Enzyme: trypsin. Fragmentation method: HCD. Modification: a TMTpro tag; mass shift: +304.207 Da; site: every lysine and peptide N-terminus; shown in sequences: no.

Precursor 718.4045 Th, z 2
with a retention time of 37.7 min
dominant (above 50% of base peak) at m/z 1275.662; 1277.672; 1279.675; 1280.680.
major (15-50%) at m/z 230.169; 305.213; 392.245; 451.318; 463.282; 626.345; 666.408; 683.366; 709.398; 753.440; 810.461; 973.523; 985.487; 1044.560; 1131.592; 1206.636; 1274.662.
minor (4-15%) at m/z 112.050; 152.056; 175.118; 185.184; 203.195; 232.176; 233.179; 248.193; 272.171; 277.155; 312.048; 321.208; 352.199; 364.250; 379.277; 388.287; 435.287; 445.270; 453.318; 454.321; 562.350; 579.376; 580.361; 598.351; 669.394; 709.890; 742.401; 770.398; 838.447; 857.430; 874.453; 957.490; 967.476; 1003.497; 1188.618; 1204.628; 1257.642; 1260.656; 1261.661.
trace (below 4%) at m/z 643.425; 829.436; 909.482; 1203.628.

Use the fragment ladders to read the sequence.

From precursor m/z 718.4045 and charge 2+, the neutral mass comes to 1434.794 Da.

y ladder as read from the C-terminus, with water plus a proton (19.018) as the base:
y1 451.318: +432.300 = K(+304.21)
y2 579.376: +128.058 = Q
y3 666.408: +87.032 = S
y4 753.440: +87.032 = S
y5 810.461: +57.021 = G
y6 973.523: +163.062 = Y
y7 1044.560: +71.037 = A
MH+ - last y ion: 391.24 = S with the terminal +304.21

b series (read from the N-terminus; start 1.007, a proton):
b1 392.245: +391.238 = S with the terminal +304.21
b2 463.282: +71.037 = A
b3 626.345: +163.063 = Y
b4 683.366: +57.021 = G
b5 770.398: +87.032 = S
b6 857.430: +87.032 = S
b7 985.487: +128.057 = Q
MH+ less water exceeds the last b ion by 432.30, corresponding to K(+304.21)

The spectrum matches SAYGSSQK, whose calculated mass is 1434.796 Da.

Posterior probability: 0.99
Ion assignments: [(451.318, "y1"), (810.461, "y5"), (392.245, "b1"), (973.523, "y6"), (626.345, "b3"), (305.213, "intact tag"), (1044.560, "y7"), (463.282, "b2"), (985.487, "b7"), (709.398, "precursor-H2O(2+)"), (666.408, "y3"), (753.440, "y4"), (683.366, "b4"), (770.398, "b5"), (579.376, "y2"), (598.351, "a3"), (857.430, "b6"), (709.890, "precursor-NH3(2+)"), (562.350, "y2-NH3"), (435.287, "a2"), (967.476, "b7-H2O"), (957.490, "a7"), (364.250, "a1"), (445.270, "b2-H2O"), (742.401, "a5"), (829.436, "a6")]